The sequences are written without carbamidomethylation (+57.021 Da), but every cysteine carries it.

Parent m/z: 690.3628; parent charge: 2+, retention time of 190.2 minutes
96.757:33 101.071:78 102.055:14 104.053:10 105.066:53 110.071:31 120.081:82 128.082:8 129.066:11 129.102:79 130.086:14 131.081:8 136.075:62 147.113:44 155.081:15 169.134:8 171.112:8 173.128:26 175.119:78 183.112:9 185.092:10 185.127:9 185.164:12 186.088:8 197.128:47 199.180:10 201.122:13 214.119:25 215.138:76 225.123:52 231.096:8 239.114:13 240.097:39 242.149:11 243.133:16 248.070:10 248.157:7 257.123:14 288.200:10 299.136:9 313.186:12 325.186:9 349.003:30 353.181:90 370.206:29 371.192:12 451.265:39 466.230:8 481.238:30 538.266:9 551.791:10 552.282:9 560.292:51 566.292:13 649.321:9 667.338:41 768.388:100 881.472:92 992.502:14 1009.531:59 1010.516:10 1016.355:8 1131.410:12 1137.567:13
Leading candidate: ELQQLTTDYLR
Probability correct: 99%
Monoisotopic mass: 1378.7092 Da | Error: +1.3 ppm | Bonds covered: 9 of 10 | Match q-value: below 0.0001 | Source protein: Pericentriolar material 1 protein C-terminal domain-containing protein (TRIADDRAFT_62202, B3SD46) | Location: 850-860 | Observed mass: 1378.711 Da | Order not fixed by the main ion series: E1-L2
Fragment assignments: 101.071 imm Q, 102.055 a1+, 136.075 imm Y, 175.119 y1+, 215.138 a2+, 225.123 b2-H2O+, 242.149 internal LQ, 243.133 b2+, 257.123 internal QQ, 288.200 y2+, 353.181 b3-H2O+, 370.206 internal LQQ, 371.192 b3+, 451.265 y3+, 481.238 b4-H2O+, 560.292 y9-H2O++, 566.292 y4+, 667.338 y5+, 768.388 y6+, 881.472 y7+, 992.502 y8-NH3+, 1009.531 y8+

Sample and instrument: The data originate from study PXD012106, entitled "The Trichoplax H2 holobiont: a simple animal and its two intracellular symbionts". The sample under study is from Trichoplax sp. H2. Sample conditions: material: whole animals. The sample was digested using trypsin. Data were collected with HCD fragmentation on Q Exactive.